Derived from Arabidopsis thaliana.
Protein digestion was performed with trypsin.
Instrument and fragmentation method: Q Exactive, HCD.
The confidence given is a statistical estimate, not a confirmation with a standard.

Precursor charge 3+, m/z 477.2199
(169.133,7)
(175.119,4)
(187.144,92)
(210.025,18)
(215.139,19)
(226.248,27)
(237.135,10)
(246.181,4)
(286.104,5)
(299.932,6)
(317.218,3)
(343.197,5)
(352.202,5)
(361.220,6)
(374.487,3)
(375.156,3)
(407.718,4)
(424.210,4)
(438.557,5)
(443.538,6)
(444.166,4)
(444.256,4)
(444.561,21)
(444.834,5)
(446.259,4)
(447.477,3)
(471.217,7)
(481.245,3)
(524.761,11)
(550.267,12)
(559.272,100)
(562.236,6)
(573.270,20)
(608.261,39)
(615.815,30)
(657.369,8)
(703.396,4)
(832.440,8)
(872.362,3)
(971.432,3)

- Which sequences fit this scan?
  1. TLS[Phospho]SEEEKEAVK, probable, 90%
2. TLSS[Phospho]EEEKEAVK, unlikely, 5%
Localization is not certain.

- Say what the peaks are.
  246.18,y2
317.22,y3
446.26,y4
703.40,y6
352.20,y6²⁺
832.44,y7
481.25,y8²⁺
524.76,y9²⁺
608.26,y10²⁺
443.54,y11³⁺
215.14,b2
343.20,y6-H2O²⁺
407.72,y7-H2O²⁺
559.27,y10-H3PO4²⁺
615.82,y11-H3PO4²⁺
187.14,a2
444.56,precursor-H3PO4³⁺
471.22,precursor-H2O³⁺